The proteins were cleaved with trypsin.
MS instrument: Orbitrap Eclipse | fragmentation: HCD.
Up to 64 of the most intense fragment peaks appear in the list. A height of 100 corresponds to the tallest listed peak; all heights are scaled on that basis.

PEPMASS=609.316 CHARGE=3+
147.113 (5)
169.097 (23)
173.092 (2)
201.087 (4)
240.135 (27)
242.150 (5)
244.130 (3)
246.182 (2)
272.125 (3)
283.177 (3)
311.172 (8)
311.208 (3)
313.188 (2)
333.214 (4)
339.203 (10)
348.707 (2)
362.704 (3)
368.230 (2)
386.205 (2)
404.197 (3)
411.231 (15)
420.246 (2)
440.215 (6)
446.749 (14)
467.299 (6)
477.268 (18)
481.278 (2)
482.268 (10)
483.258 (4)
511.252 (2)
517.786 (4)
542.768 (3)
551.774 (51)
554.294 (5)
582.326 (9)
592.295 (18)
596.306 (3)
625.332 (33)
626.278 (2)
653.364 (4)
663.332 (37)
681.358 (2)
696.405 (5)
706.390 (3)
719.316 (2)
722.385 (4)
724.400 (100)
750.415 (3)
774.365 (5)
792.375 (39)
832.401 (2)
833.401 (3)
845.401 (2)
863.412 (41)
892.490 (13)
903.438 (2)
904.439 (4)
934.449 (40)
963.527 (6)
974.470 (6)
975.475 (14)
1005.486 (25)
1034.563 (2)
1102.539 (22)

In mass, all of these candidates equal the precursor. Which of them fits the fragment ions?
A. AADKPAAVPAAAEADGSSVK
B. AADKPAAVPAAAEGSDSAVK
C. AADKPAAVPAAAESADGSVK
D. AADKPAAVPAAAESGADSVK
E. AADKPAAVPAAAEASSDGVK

AADKPAAVPAAAEADGSSVK, listed as A. Matched b and y ions by option: 26 for A, 22 for B, 23 for C, 23 for D and 23 for E.

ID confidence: secure
Labelled peaks: 147.113 = y1, 169.097 = internal PA, 173.092 = internal AE-28, 201.087 = internal AE, 240.135 = internal PAA, 242.150 = internal AAV, 244.130 = internal DK, 246.182 = y2, 272.125 = internal AAE, 311.172 = internal PAAA, 333.214 = y3, 339.203 = internal PAAV, 362.704 = b8^2, 368.230 = internal KPAA, 386.205 = b4, 411.231 = b9^2, 420.246 = y4, 440.215 = internal PAAAE, 446.749 = b10^2, 477.268 = y5, 482.268 = b11^2, 483.258 = b5, 511.252 = internal PAAAEA, 517.786 = b12^2, 542.768 = y12-18^2, 551.774 = y12^2, 554.294 = b6, 592.295 = y6, 625.332 = b7, 663.332 = y7, 696.405 = a8, 706.390 = b8-18, 724.400 = b8, 774.365 = y8-18, 792.375 = y8, 845.401 = y9-18, 863.412 = y9, 892.490 = b10, 934.449 = y10, 963.527 = b11, 1005.486 = y11, 1034.563 = b12, 1102.539 = y12